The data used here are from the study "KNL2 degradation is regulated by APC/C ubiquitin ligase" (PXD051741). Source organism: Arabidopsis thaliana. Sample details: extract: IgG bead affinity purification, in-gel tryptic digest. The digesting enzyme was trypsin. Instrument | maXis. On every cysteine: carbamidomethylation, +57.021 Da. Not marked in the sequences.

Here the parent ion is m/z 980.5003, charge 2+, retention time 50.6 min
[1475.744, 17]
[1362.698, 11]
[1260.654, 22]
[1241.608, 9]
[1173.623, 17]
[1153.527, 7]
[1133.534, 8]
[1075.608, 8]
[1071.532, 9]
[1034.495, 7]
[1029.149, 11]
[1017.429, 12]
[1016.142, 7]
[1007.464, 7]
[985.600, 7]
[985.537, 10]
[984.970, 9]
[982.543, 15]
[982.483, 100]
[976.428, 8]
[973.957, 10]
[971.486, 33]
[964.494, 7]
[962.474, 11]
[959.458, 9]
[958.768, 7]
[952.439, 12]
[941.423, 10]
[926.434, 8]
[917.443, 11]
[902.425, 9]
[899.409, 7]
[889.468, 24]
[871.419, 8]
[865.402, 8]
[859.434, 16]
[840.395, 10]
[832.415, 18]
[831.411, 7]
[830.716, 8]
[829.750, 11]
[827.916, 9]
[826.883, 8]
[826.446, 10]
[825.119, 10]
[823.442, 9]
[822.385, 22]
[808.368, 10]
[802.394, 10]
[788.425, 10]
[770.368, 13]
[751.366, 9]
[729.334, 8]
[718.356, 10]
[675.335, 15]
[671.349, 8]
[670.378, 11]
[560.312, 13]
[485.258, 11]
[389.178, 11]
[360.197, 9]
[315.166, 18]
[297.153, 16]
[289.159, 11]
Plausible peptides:
#1 IELENTSGNLTLDSLANR, probability 0.99
Chemical formula: C81H138N24O32
Theoretical neutral mass: 1958.9909 Da
Error: -2.5 ppm
Explained intensity: 30%
Cleavages seen: 10 of 17
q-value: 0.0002
Protein match: G-patch domain-containing protein (C24_LOCUS1754, A0A5S9UTI3)
Location: 409-426
Residues whose order the peaks leave open: I1-E2, L3-E4, N5-T6, G8-L10, S14-L15, N17-R18
Peak identities:
mz,ion
289.159,y2
360.197,y3
560.312,y5
675.335,y6
788.425,y7
889.468,y8
1173.623,y11
1260.654,y12
1475.744,y14
859.434,y16^2
485.258,b4
1071.532,b10
985.537,y9-NH3
770.368,b7-NH3
941.423,b9-NH3
971.486,precursor-H2O^2